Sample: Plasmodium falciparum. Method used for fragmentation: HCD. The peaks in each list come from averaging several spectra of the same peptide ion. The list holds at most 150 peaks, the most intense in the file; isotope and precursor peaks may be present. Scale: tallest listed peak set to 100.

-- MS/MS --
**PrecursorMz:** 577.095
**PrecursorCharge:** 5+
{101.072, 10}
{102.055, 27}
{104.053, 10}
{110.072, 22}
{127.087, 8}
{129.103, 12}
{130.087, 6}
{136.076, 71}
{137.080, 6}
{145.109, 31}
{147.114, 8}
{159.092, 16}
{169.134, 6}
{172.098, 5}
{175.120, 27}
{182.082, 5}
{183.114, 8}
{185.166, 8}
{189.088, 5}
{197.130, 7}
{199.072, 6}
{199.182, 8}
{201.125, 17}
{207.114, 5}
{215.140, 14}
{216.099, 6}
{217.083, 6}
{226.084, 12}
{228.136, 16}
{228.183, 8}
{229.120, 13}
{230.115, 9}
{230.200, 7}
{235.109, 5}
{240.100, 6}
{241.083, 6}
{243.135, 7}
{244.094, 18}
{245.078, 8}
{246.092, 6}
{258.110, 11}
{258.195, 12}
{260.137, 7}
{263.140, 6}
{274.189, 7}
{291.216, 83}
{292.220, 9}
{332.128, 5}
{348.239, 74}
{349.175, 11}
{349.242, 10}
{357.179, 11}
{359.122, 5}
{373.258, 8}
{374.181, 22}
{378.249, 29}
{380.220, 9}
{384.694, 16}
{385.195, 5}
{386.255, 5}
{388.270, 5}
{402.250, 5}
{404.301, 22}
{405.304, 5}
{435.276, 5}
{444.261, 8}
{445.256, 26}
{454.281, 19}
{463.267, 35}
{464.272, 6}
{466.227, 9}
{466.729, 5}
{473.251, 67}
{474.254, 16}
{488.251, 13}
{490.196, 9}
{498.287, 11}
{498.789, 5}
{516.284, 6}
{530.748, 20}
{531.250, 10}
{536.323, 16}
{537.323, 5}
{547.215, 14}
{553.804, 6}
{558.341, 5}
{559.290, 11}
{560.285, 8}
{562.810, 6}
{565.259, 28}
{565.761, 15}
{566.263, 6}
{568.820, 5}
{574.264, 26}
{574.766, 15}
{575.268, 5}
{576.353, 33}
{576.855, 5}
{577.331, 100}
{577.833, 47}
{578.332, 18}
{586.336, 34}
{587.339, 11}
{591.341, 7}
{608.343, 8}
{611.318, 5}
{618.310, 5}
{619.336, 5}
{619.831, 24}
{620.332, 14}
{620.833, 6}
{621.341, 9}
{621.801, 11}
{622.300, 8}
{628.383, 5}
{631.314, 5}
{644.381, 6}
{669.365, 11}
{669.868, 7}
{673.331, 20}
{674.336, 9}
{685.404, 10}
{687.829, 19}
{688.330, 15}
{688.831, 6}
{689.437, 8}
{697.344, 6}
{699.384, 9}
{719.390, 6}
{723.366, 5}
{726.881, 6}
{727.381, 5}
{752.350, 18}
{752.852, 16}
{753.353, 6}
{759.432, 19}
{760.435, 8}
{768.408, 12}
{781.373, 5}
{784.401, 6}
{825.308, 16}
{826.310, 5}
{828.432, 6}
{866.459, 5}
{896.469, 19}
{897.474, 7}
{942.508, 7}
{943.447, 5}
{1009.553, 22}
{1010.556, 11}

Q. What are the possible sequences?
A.
* [+144.1021]-DNVIVQEIMNEDVNEK[+144.1021]DTESK[+144.1021] [0.99]

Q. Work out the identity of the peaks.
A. 101.072 = immonium Q, 102.055 = immonium E, 104.053 = immonium M, 145.109 = tag ion, 260.137 = b(1), 274.189 = y(1)-NH3, 291.216 = y(1), 292.220 = y(1) isotope, 357.179 = VQE internal, 359.122 = NED internal, 374.181 = b(2), 378.249 = y(2), 445.256 = a(3), 473.251 = b(3), 474.254 = b(3) isotope, 498.287 = y(6)++, 498.789 = y(6)++ isotope, 553.804 = y(7)-H2O++, 558.341 = a(4), 562.810 = y(7)++, 586.336 = b(4), 587.339 = b(4) isotope, 608.343 = y(4), 611.318 = y(8)-NH3++, 619.831 = y(8)++, 620.332 = y(8)++ isotope, 620.833 = y(8)++ 2nd isotope, 621.341 = y(8)++ 3rd isotope, 631.314 = NEK[+144.1021]D internal, 669.365 = y(9)++, 669.868 = y(9)++ isotope, 685.404 = b(5), 723.366 = y(5), 726.881 = y(10)++, 727.381 = y(10)++ isotope, 942.508 = b(7)

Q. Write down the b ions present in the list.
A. b1, b2, b3, b4, b5 and b7.

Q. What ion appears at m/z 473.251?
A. It is b(3) at m/z 473.251: the first 3 residues (DNV), charge 1+.